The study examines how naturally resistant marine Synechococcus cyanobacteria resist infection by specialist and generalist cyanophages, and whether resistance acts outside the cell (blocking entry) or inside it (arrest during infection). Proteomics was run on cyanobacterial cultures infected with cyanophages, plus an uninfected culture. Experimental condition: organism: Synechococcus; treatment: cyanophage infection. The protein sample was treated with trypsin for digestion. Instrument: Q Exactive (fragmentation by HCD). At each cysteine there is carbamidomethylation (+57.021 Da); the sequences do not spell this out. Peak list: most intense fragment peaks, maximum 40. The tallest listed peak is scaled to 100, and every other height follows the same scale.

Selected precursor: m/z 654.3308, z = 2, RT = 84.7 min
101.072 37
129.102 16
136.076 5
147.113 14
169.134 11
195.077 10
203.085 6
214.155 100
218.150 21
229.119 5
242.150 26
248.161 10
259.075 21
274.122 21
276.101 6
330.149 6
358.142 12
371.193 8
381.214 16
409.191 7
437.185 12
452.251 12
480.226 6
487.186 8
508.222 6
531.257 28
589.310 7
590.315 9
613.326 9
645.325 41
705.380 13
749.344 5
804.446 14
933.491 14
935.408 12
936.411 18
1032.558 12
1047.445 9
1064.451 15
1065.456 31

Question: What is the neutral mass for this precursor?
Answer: From (m/z − 1.00728) × 2 we get 1306.647 Da.

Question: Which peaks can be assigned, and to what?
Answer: y1 +K (147.11); y2 +T (248.16); y6 (705.38); y7 +V (804.45); y8 +E (933.49); y9 +V (1032.56); b2 +QM(+15.99) (276.10); y1-H2O (129.10); b2-NH3 (259.08); b3-NH3 (358.14); b4-NH3 (487.19); a1 (101.07); precursor-H2O++ (645.33)

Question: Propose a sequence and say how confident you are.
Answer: QM(+15.99)VEVQDTITK - 99%

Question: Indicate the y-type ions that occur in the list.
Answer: y1, y2, y6, y7, y8 and y9.

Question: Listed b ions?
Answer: b2.

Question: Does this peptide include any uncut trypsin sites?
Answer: None present.

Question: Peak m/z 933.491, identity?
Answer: The ion at m/z 933.491 is y8, corresponding to the last 8 residues (EVQDTITK), charge 1+.